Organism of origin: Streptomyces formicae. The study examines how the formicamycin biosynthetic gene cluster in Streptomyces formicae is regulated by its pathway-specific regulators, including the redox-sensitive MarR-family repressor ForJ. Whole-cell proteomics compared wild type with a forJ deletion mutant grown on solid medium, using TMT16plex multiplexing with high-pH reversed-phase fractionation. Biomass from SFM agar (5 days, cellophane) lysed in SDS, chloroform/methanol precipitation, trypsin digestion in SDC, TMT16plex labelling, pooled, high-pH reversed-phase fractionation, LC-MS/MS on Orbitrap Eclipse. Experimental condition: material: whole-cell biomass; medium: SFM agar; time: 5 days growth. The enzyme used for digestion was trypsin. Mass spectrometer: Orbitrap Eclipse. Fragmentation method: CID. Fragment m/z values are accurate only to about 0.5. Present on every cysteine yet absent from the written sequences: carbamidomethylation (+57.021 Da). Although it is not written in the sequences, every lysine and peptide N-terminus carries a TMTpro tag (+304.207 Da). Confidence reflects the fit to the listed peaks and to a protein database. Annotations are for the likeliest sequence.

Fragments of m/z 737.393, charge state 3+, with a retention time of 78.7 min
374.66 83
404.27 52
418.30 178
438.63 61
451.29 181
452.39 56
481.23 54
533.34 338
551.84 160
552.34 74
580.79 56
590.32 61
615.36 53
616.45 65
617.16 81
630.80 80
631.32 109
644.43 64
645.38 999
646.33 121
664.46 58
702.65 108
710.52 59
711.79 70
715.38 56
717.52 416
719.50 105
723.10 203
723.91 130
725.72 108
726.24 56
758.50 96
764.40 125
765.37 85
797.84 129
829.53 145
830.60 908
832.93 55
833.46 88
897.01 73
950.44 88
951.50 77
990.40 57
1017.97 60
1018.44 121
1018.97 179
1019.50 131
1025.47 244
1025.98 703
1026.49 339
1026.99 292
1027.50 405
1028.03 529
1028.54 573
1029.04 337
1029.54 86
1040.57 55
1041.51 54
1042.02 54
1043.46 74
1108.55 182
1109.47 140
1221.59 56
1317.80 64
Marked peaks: {"418.30": "y4", "764.40": "y7 +FAQ", "950.44": "y8 +W", "1108.55": "y10 +GT", "1221.59": "y11 +I", "374.66": "b4 2+", "551.84": "b7 2+ +QII", "631.32": "b9 2+ +GT", "797.84": "b11 2+ +WF", "832.93": "b12 2+ +A", "897.01": "b13 2+ +Q", "1018.97": "b16 2+ +GGE", "723.10": "y13-H2O 2+", "617.16": "y6 or y16 3+", "1109.47": "y10 isotope"}
ID: GRTEQIIGTWFAQGGER
Estimated confidence: fairly confident, 90%
Alternative assignments: -
Bonds covered: 9 of 16
Observed mass: 2209.157 Da
Order taken from the database: G1-E4, Q5-I6, G8-T9, G14-E16